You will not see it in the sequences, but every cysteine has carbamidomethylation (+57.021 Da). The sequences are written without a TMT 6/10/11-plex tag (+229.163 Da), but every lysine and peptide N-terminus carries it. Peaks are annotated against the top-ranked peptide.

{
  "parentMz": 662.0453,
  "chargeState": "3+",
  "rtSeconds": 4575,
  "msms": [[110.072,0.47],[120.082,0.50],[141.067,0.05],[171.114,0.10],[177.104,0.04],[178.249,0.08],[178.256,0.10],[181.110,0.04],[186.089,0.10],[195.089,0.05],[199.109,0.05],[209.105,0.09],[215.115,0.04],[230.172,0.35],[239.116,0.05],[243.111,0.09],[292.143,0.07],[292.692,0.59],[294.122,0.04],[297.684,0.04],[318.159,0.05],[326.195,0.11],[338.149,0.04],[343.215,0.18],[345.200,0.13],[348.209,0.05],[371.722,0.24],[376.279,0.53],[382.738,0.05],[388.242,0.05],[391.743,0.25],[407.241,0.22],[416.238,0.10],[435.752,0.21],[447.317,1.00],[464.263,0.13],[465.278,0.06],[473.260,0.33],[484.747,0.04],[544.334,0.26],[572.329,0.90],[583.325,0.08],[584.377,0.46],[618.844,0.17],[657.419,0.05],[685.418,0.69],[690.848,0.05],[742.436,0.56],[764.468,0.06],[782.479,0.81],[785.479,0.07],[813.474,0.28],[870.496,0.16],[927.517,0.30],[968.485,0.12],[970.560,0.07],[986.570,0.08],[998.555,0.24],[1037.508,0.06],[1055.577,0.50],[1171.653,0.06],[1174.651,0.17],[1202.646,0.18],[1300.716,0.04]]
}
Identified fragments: 376.28: y1 +K, 447.32: y2 +A, 584.38: y3 +H, 292.69: y3++, 343.22: y4++ +T, 782.48: y5 +P, 391.74: y5++, 465.28: y6++ +F, 986.57: y7 +G, 1171.65: y10 +GGA, 345.20: b1 +D, 416.24: b2 +A, 473.26: b3 +G, 572.33: b4 +V, 685.42: b5 +I, 742.44: b6 +G, 813.47: b7 +A, 870.50: b8 +G, 927.52: b9 +G, 998.56: b10 +A, 1055.58: b11 +G, 1202.65: b12 +F, 764.47: y5-H2O, 382.74: y5-H2O++, 388.24: a2, 544.33: a4, 657.42: a5, 785.48: a7, 970.56: a10, 1174.65: a12, 171.11: int(IG), 181.11: int(HA-CO), 186.09: int(GAG), 199.11: int(PT), 209.11: int(HA), 239.12: int(TH), 243.11: int(GAGG), 110.07: Imm-H, 120.08: Imm-F, 230.17: whole tag
Best match: DAGVIGAGGAGFPTHAK (0.99)
PTMs: only the fixed ones | Error: +9.9 ppm | Explained intensity: 84% | Cleavages seen: 16 of 16 | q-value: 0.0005 | Measured neutral mass: 1983.114 Da

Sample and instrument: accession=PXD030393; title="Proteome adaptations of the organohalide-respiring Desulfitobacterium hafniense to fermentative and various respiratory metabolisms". Material from Desulfitobacterium hafniense DCB-2 was analysed. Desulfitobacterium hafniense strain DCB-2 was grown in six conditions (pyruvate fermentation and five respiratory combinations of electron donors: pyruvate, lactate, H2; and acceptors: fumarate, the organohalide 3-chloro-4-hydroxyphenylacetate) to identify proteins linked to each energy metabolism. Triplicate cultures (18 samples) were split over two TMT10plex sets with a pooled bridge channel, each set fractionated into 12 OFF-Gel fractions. Enzyme: trypsin. Instrument: Orbitrap Fusion Lumos (fragmentation by HCD).